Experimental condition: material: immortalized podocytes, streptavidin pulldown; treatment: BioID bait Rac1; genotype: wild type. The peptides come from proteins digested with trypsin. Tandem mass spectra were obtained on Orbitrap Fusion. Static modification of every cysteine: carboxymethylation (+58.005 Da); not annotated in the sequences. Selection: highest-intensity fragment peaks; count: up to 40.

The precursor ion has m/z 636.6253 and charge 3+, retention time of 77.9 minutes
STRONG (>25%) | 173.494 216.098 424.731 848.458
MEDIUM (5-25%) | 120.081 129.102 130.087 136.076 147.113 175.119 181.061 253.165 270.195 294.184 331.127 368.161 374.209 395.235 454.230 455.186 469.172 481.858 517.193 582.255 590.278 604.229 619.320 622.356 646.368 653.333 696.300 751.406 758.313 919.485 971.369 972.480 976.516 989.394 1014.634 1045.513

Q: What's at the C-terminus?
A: K, lysine.

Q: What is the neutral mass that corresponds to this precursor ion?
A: (m/z − 1.00728) × 3 = 1906.854 Da.

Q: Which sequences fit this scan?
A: SQDADSPGSSGAPENLTFK
Estimated probability: 0.99

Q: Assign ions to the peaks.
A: 147.113 -> y1; 294.184 -> y2; 395.235 -> y3; 622.356 -> y5; 751.406 -> y6; 848.458 -> y7; 424.731 -> y7^2; 919.485 -> y8; 976.516 -> y9; 216.098 -> b2; 331.127 -> b3; 517.193 -> b5; 604.229 -> b6; 758.313 -> b8; 989.394 -> b11; 129.102 -> y1-H2O; 130.087 -> y1-NH3; 1045.513 -> y10-H2O; 971.369 -> b11-H2O; 454.230 -> int PENL; 120.081 -> F immonium

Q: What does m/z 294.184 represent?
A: m/z 294.184 is identified as y2, representing the last 2 residues (FK), charge 1+.

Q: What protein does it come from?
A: Afadin (AFDN, P55196), residues 1774 to 1792.